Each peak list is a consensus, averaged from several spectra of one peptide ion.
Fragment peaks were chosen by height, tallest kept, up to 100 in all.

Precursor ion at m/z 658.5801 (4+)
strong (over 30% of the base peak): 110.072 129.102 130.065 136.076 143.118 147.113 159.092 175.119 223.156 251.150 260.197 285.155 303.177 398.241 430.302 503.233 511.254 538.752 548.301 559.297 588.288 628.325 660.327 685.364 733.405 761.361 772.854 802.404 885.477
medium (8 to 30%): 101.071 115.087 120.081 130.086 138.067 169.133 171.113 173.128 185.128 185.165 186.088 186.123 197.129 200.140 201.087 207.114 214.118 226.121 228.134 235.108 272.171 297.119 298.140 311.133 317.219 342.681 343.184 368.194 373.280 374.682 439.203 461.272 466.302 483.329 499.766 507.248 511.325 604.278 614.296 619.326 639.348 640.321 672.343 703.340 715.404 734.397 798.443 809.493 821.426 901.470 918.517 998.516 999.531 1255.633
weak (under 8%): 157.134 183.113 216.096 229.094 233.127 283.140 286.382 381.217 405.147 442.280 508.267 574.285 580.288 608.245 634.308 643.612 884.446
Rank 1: HIVM(+15.99)HN(+0.98)EQAVISPSWSIHSGVGTK - 0.90
Modifications: oxidation on M4 and deamidation on N6; Matched intensity: 30%; Bonds covered: 10 of 23; Source protein: 4-deoxy-L-threo-5-hexosulose-uronate ketol-isomerase (kduI, Q46938); Protein positions: 228-251; Protein's organism: Escherichia coli; Residues whose order the peaks leave open: H1-I2, M4-H5, N6-S12, P13-W15, G20-T23
Marked peaks:
- imm Q, 101.071
- imm H, 110.072
- y1-H2O+, 129.102
- y1-NH3+, 130.086
- y1+, 147.113
- imm W, 159.092
- GVG internal, 214.118
- a2+, 223.156
- b2+, 251.150
- y7++, 343.184
- y5+, 461.272
- y6+, 548.301
- y12-H2O++, 619.326
- y12++, 628.325
- b5+, 634.308
- y7+, 685.364
- y21+++, 761.361
- y8+, 798.443
- y9+, 885.477
- y12+, 1255.633

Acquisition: Sample origin: Escherichia coli. Fragmentation: HCD.